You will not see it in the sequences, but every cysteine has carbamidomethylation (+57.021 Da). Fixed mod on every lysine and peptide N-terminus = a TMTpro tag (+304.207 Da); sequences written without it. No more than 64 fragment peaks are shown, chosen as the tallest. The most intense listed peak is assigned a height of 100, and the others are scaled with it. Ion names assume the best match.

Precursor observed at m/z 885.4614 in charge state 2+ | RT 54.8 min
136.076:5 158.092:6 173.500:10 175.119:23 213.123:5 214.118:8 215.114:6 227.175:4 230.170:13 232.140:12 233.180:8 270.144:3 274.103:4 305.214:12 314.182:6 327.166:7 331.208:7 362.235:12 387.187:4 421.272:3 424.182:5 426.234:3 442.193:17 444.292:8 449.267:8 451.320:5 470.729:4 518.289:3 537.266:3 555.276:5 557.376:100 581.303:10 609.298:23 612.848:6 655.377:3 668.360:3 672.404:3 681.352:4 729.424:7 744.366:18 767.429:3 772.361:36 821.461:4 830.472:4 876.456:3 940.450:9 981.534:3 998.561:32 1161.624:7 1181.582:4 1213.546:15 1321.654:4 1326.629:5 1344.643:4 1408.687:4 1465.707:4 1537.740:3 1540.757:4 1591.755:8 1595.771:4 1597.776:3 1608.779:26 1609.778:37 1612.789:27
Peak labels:
y1	175.119
y2	232.140
y3	331.208
y4	444.292
y5	557.376
y6	672.404
y7	729.424
y8	830.472
y10	998.561
y11	1161.624
y12	1321.654
y13	1408.687
b1	362.235
b2	449.267
b3	609.298
b4	772.361
b6	940.450
b9	1213.546
b10	1326.629
y1-NH3	158.092
y2-NH3	215.114
y3-NH3	314.182
y6-NH3	655.377
y10-NH3	981.534
a2	421.272
a3	581.303
a4	744.366
prec-H2O 2+	876.456
int(LL)	227.175
int(PAT)	270.144
int(TGD)	274.103
int(PATG)	327.166
int(TGDL)	387.187
int(PATGD)	442.193
int(PATGDL)	555.276
imm(Y)	136.076
cleaved tag	305.214
First choice: GSCYPATGDLLVGR
How sure: confident
Close rivals: -
Mods: only the fixed ones; Chemical formula: C70[13C]7H125N19[15N]2O24S; Theoretical neutral mass: 1768.9103 Da; Matched intensity: 68%; Bonds covered: 12 of 13; Protein: Laminin subunit beta-2 (Lamb2, P15800); Order not fixed by the main ion series: P5-A6

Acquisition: The biological material was derived from Rattus norvegicus. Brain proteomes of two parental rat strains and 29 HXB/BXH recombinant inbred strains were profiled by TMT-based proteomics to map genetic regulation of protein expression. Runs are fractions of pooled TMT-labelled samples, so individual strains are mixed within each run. Sample conditions: material: whole brain. Protease for the digest: trypsin. Measured on Orbitrap Fusion (HCD).